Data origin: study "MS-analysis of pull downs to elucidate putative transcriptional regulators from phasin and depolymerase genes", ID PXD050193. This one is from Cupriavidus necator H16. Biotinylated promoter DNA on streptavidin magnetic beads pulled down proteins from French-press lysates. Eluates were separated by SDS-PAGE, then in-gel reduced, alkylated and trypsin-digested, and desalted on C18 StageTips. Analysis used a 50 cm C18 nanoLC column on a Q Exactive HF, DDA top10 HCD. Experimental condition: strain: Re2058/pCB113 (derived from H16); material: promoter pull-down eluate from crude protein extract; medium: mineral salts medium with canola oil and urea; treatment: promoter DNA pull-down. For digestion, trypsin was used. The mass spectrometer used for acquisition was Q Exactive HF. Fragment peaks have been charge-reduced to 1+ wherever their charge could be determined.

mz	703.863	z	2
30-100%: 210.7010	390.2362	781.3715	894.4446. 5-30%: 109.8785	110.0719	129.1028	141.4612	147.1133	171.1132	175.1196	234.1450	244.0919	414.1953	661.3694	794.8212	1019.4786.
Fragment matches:
y_1 +K: 147.1133
y_2 +S: 234.1450
y_4 +GV: 390.2362
y_7 +EFD: 781.3715
y_8 +I: 894.4446
b_2 +LG: 171.1132
b_4 +NE: 414.1953
y_1-H2O: 129.1028
int NE: 244.0919
Leading candidate: LGNEVIEFDGVSK
Assignment confidence: confident, 99%
Mods: none
Chemical formula: C62H99N15O22
Share of listed intensity explained: 50%
Bond coverage: 7 of 12
Residues whose order the peaks leave open: L1-G2, N3-E4, E7-D9, G10-V11